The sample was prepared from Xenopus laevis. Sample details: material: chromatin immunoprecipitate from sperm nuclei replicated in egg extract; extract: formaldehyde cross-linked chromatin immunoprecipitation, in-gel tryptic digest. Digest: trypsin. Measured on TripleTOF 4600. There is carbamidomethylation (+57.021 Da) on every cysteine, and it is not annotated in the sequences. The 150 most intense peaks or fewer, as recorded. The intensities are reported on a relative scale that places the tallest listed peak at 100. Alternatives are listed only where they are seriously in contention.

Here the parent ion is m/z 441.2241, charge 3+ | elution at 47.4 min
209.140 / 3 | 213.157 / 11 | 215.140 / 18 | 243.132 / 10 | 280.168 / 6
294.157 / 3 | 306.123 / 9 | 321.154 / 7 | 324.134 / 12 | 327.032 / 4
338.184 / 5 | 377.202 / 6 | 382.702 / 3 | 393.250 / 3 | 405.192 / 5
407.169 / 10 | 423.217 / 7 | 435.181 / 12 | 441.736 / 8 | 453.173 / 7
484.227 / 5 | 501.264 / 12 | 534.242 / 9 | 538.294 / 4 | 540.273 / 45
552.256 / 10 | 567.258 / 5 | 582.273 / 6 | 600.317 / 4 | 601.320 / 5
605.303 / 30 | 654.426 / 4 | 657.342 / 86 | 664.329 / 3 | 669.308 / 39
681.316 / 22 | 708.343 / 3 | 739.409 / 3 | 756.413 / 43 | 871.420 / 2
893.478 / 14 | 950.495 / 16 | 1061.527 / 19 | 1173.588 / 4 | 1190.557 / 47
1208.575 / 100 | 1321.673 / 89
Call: IEEGHVGVYYR, probability 99%
Modifications: none
Formula: C60H88N16O18
Calculated monoisotopic mass: 1320.6463 Da
Backbone bonds with an ion: 8 of 10
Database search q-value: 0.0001
Explained peaks: a2 at 215.14 | b2 at 243.13 | internal-GHV at 294.16 | internal-EGH-H2O at 306.12 | y2-NH3 at 321.15 | internal-EGH at 324.13 | y2 at 338.18 | y3-NH3 at 484.23 | y9 2+ at 540.27 | y4 at 600.32 | y5 at 657.34 | y6 at 756.41 | y7 at 893.48 | y8 at 950.50 | y9-H2O at 1061.53 | y10-H2O at 1190.56 | y10 at 1208.58 | prec at 1321.67